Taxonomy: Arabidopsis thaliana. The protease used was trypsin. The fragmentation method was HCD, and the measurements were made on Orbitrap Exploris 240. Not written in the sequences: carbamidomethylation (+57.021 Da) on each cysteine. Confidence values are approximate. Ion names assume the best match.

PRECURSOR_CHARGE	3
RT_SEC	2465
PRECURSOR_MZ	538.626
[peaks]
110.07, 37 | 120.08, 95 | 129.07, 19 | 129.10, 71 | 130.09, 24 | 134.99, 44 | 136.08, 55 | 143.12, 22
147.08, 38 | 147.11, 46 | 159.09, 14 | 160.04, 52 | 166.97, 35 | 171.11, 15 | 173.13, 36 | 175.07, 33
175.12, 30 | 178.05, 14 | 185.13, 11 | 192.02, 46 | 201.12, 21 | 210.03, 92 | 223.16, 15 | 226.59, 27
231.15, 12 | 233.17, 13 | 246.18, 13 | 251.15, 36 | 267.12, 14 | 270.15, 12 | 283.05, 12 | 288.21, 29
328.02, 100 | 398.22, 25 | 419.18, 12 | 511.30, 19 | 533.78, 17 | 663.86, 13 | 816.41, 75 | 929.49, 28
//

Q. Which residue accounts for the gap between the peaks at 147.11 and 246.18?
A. The gap equals 99.07 and corresponds to valine (V), which has a residue mass of 99.07.

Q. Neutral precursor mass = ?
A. Subtract 1.00728 from the m/z and multiply the result by 3: 1612.856 Da.

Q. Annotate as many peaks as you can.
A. y1 = 147.11; y2 = 246.18; y7 = 816.41; y8 = 929.49; y9(2+) = 533.78; y11(2+) = 663.86; b2 = 175.07; y1-H2O = 129.10; y1-NH3 = 130.09; b3-H2O = 270.15; a2 = 147.08; FLH internal = 398.22; IFLH internal = 511.30; imm(H) = 110.07; imm(F) = 120.08

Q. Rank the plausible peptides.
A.
  SSIFLHLPQESEVK [99%]